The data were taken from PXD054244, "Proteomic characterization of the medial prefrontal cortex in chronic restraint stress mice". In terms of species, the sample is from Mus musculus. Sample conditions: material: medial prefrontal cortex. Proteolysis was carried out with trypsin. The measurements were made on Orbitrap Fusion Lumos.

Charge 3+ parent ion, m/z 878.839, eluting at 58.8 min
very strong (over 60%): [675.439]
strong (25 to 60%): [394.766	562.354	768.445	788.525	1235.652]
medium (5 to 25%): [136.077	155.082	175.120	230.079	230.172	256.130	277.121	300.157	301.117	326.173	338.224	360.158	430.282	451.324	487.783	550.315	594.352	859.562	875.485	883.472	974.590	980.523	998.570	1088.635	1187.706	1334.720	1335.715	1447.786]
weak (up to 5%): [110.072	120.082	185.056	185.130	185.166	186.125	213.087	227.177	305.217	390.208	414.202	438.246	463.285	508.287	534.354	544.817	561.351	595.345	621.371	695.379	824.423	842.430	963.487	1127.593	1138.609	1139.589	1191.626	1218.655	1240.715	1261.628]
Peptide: [TMTpro]-GTVLLADNVIVPGTPDFLAYVR - 0.99
Molecular formula: C116[13C]7H197N27[15N]2O34 | Explained intensity: 69% | Cleavages seen: 17 of 21 | Neutral mass: 2633.495 Da
Peak labels:
b4	675.439
y11	1235.652
b3	562.354
b5	788.525
y6	768.445
b7	974.590
y8	980.523
y1	175.120
b8	1088.635
b6	859.562
imm. Y	136.077
int(LAD)	300.157
int(PG)	155.082
int(DN)	230.079
int(ADN)	301.117
y13	1447.786
y12 isotope	1335.715
y12	1334.720
b9	1187.706
y7	883.472
int(PDF)	360.158
int(PGT)	256.130
b2	463.285
imm. F	120.082
y10	1138.609
int(PD)	213.087
cleaved tag	305.217
int(LA)	185.130
int(LADN)	414.202
int(LL)	227.177
y5	621.371
y8-NH3	963.487
y4	508.287
a3	534.354